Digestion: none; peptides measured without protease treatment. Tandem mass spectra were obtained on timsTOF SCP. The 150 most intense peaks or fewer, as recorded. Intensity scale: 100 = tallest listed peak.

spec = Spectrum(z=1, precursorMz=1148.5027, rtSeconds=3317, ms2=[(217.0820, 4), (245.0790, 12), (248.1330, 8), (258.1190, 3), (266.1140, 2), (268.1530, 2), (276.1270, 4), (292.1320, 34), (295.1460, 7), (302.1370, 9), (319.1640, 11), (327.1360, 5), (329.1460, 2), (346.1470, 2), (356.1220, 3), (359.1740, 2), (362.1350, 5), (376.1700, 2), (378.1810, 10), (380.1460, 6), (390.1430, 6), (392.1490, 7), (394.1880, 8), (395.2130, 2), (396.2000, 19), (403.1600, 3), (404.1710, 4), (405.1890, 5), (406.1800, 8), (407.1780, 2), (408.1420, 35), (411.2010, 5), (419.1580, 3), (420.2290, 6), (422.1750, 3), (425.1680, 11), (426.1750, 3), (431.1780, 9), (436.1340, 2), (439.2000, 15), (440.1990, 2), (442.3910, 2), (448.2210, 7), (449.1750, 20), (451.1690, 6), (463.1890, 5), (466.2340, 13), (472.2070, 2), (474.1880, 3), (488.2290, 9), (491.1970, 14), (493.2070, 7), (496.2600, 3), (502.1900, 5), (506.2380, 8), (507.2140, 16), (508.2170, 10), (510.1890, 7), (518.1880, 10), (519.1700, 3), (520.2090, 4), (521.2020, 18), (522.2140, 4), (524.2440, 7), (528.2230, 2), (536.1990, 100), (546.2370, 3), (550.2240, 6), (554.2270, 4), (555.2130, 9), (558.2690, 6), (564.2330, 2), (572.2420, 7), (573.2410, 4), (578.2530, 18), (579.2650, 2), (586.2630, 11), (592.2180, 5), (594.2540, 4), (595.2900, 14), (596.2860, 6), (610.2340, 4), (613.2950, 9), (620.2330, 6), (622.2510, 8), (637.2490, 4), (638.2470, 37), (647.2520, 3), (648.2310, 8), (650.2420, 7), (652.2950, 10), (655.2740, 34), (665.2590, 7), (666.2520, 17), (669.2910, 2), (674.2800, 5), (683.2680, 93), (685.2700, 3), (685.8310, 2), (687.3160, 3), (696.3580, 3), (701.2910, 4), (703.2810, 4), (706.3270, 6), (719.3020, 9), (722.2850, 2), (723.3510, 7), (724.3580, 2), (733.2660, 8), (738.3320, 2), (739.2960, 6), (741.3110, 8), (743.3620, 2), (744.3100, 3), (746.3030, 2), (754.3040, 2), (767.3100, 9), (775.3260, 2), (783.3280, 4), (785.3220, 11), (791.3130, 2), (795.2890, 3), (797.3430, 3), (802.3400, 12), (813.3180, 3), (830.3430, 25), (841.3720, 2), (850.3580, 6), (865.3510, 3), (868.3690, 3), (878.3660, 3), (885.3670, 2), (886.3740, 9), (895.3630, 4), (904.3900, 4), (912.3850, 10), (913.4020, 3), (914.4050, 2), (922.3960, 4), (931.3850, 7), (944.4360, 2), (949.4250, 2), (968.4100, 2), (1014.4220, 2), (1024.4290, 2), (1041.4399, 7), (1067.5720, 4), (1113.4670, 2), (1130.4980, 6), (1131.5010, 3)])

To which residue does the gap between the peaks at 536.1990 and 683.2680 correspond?
Observed difference: 147.0690. Matching residue: phenylalanine (F). Residue mass: 147.0684.

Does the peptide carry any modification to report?
Modifications to report: none.

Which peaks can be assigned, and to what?
217.0820: a2
245.0790: b2
319.1640: y3
380.1460: a3
408.1420: b3
439.2000: internal YQF
440.1990: internal YQF isotope
448.2210: y4-18
466.2340: y4
518.1880: b4-18
519.1700: b4-17
524.2440: internal QFFT
536.1990: b4
586.2630: internal YQFF
595.2900: y5-18
596.2860: y5-17
613.2950: y5
655.2740: a5
665.2590: b5-18
666.2520: b5-17
683.2680: b5
723.3510: y6-18
724.3580: y6-18 isotope
802.3400: a6
813.3180: b6-17
830.3430: b6
913.4020: b7-18
914.4050: b7-18 isotope
931.3850: b7
1041.4399: b8-18
1130.4980: parent-18
1131.5010: parent-18 isotope

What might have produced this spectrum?
DEYQFFTQA
P(correct): 99%
Could also be: -

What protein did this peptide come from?
Importin-8 (IPO8, O15397), residues 956 to 964.